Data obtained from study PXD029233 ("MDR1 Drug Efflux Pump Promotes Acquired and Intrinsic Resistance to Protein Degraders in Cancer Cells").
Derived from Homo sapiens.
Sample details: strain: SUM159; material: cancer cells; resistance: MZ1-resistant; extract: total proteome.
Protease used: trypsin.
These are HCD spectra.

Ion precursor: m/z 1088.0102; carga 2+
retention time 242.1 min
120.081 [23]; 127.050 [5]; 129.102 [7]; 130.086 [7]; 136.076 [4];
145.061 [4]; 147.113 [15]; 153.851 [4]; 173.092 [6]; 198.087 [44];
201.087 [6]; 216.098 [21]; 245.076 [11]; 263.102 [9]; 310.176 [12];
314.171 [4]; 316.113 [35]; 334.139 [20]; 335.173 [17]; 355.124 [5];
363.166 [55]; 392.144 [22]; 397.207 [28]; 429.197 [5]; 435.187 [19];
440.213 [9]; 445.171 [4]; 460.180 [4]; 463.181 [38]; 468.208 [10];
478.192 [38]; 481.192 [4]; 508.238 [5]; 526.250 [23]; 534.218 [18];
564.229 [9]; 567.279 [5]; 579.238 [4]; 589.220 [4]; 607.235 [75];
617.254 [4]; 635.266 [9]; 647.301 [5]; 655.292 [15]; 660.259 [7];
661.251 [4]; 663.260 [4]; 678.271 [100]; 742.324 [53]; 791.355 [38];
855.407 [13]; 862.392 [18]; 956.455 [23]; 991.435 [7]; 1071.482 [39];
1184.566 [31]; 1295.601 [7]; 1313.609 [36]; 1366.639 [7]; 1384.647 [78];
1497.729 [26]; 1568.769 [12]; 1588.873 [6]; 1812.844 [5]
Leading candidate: (carb)-TAFDEAIAELDTLSEESYK, probability 90%
Modified residues: carbamylation on the N-terminus | Theoretical neutral mass: 2173.9903 Da | Error: +7.1 ppm | Matched intensity: 90% | Bonds covered: 18 of 18 | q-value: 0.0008 | Protein match: 14-3-3 protein zeta/delta (YWHAZ, P63104) | Protein's organism: Homo sapiens | Precursor neutral mass: 2174.006 Da | Residues whose order the peaks leave open: none
Assignments: b6 = 678.271 | y12 = 1384.647 | b5 = 607.235 | b3 = 363.166 | y6 = 742.324 | b2-H2O = 198.087 | y9 = 1071.482 | AFDE internal = 463.181 | b4 = 478.192 | b7 = 791.355 | y11 = 1313.609 | DEA internal = 316.113 | y10 = 1184.566 | y3 = 397.207 | y13 = 1497.729 | imm(F) = 120.081 | y8 = 956.455 | y4 = 526.250 | FDE internal = 392.144 | b2 = 216.098 | AFD internal = 334.139 | b8 = 862.392 | a3 = 335.173 | y1 = 147.113 | y5 = 655.292 | y7 = 855.407 | y2 = 310.176 | y14 = 1568.769 | DE internal = 245.076 | FD internal = 263.102 | y1-NH3 = 130.086 | b6-H2O = 660.259 | y12-H2O = 1366.639 | b9 = 991.435 | y1-H2O = 129.102 | y11-H2O = 1295.601 | EA-CO internal = 173.092 | EA internal = 201.087 | y16 = 1812.844 | y4-H2O = 508.238 | DEAI internal = 429.197 | imm(Y) = 136.076 | a5 = 579.238 | b4-H2O = 460.180 | EAI internal = 314.171 | b5-H2O = 589.220 | b1 = 145.061